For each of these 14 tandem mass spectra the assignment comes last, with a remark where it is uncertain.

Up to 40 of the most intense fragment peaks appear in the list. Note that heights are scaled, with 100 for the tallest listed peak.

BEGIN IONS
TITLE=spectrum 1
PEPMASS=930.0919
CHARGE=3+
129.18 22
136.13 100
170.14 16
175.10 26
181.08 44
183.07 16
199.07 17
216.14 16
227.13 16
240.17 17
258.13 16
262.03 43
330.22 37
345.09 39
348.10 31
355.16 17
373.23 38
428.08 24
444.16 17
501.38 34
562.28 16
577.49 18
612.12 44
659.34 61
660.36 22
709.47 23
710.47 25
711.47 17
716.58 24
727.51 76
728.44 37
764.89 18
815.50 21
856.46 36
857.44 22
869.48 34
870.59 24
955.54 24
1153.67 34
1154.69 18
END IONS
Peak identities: no assignments
Best hit: unassigned

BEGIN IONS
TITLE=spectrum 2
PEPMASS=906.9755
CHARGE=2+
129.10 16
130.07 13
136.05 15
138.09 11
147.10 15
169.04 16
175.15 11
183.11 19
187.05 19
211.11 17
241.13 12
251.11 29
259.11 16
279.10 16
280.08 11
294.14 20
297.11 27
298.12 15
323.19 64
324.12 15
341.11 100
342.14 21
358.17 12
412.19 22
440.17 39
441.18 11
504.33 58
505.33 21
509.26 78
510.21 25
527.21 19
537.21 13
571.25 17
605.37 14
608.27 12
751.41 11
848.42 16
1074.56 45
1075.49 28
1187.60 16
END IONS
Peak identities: 147.10 -> y1+, 294.14 -> y2+, 504.33 -> y4+, 605.37 -> y5+, 848.42 -> y8+, 1074.56 -> y10+, 1187.60 -> y11+, 341.11 -> b3+, 440.17 -> b4+, 527.21 -> b5+, 129.10 -> y1-H2O+, 323.19 -> b3-H2O+, 509.26 -> b5-H2O+, 608.27 -> b6-H2O+, 412.19 -> a4+, 441.18 -> b4+ M+1, 505.33 -> y4+ M+1, 1075.49 -> y10+ M+1
Best hit: (-nh3)-QTQVSVLPEGGETPLFK, probability 0.99
Mods: ammonia loss on the N-terminus
Bonds covered: 10 of 16
Source protein: Gelsolin (Gsn, P13020)
Location: 372-388

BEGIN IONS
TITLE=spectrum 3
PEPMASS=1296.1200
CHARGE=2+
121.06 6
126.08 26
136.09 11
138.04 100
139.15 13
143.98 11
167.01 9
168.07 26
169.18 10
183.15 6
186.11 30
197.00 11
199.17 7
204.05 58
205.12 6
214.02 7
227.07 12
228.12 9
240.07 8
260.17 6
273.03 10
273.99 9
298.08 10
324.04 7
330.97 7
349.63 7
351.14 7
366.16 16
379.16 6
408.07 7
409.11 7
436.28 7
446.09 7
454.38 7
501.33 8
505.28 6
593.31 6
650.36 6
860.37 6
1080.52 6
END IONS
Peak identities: no assignments
Best hit: no confident match

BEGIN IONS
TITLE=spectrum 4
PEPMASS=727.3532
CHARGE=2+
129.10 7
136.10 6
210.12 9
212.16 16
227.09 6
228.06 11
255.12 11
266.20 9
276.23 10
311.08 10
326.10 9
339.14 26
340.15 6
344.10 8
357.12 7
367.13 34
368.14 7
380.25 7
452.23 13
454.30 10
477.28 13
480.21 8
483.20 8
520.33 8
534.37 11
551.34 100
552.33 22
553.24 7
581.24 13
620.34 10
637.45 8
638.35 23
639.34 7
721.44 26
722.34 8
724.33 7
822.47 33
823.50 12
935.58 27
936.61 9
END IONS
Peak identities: no assignments
Best hit: unidentified

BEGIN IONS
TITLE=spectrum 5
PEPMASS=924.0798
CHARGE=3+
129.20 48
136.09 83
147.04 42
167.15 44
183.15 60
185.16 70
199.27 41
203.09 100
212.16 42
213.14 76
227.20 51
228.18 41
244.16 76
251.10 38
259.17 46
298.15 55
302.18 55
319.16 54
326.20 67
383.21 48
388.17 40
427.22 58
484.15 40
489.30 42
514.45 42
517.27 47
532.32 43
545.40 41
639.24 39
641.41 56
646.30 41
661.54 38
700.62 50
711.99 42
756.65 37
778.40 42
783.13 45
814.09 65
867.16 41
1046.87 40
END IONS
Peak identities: no assignments
Best hit: no peptide assigned

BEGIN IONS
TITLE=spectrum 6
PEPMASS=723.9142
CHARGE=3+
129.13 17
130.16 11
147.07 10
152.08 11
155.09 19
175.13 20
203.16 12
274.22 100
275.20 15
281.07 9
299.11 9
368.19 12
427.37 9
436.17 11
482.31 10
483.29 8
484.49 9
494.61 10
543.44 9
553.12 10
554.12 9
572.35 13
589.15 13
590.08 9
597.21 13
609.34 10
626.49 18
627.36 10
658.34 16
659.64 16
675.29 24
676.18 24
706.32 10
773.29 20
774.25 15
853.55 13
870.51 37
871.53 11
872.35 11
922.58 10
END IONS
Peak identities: no assignments
Best hit: unassigned

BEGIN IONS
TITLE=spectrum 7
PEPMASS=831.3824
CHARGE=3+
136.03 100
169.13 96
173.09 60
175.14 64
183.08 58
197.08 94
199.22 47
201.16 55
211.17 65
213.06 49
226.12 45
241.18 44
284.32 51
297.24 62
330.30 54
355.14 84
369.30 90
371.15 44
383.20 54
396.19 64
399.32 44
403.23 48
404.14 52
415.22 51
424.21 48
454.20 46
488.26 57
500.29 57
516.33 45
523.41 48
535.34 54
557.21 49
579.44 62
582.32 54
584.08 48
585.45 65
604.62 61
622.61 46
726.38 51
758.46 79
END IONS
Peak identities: no assignments
Best hit: no reliable match

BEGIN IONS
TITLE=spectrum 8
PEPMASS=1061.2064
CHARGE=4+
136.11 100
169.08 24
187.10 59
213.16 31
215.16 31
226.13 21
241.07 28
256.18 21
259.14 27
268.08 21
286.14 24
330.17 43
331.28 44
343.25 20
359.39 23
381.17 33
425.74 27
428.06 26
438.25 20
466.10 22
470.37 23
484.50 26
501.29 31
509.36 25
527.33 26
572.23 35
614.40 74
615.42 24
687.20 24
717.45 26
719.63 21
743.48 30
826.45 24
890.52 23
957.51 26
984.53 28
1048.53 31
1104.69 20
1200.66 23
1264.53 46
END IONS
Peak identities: no assignments
Best hit: unknown

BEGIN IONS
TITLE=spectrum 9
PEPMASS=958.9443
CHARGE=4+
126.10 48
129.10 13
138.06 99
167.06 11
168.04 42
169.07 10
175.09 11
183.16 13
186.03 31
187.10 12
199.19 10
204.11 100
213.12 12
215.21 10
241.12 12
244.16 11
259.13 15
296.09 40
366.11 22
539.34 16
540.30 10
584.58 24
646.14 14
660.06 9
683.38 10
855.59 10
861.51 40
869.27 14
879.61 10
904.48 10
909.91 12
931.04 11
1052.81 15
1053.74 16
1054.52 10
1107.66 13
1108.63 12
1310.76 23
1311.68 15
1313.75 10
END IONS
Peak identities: no assignments
Best hit: no peptide assigned

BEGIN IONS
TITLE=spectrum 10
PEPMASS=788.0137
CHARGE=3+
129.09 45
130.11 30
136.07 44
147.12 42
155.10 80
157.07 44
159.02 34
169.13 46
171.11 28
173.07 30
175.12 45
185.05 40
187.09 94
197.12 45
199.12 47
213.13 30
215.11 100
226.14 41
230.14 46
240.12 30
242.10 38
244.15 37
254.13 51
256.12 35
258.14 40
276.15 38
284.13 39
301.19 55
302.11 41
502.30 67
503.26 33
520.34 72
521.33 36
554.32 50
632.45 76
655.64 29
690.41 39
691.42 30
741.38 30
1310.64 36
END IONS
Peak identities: no assignments
Best hit: no peptide assigned

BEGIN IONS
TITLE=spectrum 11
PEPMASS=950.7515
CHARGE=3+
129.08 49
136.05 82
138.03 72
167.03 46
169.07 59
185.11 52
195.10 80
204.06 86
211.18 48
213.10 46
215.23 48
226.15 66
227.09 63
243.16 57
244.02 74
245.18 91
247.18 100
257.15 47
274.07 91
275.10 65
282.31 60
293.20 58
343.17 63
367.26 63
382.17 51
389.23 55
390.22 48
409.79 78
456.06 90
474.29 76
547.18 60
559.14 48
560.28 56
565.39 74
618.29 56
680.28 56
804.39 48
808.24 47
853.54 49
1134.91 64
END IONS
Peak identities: no assignments
Best hit: unknown

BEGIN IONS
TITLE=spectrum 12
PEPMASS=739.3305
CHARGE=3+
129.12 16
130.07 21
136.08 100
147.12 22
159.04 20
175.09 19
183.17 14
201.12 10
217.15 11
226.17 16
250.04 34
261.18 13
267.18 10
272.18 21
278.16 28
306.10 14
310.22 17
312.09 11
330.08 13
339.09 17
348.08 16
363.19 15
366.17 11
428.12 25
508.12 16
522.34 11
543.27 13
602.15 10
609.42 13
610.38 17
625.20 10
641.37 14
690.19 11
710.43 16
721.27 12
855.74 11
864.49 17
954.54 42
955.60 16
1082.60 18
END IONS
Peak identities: 175.09 -> y1+, 272.18 -> y2+, 522.34 -> y4+, 609.42 -> y5+, 710.43 -> y6+, 954.54 -> y8+, 1082.60 -> y10+, 610.38 -> y11++, 543.27 -> y14+++, 864.49 -> y15++, 278.16 -> b3-H3PO4+, 348.08 -> a3+, 136.08 -> Imm-Y, 955.60 -> y8+ M+1
Best hit: (pyro)-QS(ph)PLTYEDHGAPFTSHLPR, probability 0.90
Mods: cyclisation to pyroglutamate on the N-terminus and phosphorylation on S2
Bonds covered: 10 of 18
Source protein: Nuclear receptor corepressor 2 (Ncor2, Q9WU42)
Location: 1508-1526

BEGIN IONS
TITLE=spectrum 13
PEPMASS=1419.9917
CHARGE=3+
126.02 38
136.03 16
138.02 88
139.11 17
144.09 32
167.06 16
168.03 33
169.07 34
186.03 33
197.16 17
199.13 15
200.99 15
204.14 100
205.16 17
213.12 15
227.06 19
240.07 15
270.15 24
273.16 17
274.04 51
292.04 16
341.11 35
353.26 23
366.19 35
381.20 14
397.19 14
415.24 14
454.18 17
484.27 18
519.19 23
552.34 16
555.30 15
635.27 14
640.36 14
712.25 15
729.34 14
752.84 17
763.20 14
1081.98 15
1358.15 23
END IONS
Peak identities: no assignments
Best hit: unidentified

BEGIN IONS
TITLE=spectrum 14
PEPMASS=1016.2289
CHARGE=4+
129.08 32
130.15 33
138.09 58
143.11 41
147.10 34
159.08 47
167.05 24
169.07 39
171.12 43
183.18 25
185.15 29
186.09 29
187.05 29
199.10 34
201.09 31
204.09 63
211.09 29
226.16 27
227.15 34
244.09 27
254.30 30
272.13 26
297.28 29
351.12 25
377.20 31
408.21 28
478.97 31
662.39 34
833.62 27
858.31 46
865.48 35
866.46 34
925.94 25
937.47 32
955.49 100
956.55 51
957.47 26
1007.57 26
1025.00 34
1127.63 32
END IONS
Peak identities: no assignments
Best hit: no confident match

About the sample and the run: Species: Mus musculus. The instrument in this experiment was Orbitrap Fusion Lumos. Fragments were measured at unit resolution, so match them within 0.5 m/z.